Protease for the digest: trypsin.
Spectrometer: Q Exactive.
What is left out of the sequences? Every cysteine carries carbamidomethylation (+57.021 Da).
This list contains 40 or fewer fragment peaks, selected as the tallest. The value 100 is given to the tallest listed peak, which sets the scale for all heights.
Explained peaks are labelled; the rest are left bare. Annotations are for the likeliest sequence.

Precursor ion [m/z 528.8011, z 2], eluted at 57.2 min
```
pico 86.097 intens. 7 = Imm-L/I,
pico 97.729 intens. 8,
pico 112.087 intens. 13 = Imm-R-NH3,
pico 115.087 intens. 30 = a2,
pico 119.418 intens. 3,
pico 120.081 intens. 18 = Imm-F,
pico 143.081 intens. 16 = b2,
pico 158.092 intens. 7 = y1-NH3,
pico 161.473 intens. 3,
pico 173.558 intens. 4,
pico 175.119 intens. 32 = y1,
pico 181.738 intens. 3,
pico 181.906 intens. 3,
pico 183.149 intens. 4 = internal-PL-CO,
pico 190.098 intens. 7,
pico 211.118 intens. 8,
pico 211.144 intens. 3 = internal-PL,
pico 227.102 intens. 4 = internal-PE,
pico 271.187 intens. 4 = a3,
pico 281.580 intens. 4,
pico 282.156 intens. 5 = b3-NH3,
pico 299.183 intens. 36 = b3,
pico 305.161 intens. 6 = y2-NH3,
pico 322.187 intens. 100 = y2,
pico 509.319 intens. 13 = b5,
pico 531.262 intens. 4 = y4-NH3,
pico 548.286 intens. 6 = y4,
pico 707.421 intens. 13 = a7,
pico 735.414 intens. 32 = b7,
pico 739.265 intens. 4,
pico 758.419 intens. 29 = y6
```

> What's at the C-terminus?
Residue: arginine (R).

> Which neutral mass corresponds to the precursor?
1055.588 Da, which is the difference m/z − 1.00728 multiplied by 2.

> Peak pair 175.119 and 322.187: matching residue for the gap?
Between the peaks lies a gap of 147.068, matching phenylalanine (F), for which the residue mass is 147.068.

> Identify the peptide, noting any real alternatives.
AARPLPEFR
Confidence in the match: 99%

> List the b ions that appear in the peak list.
b2, b3, b5 and b7.

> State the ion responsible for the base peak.
The ion observed at m/z 322.187 is y2. It represents the last 2 residues (FR), charge 1+.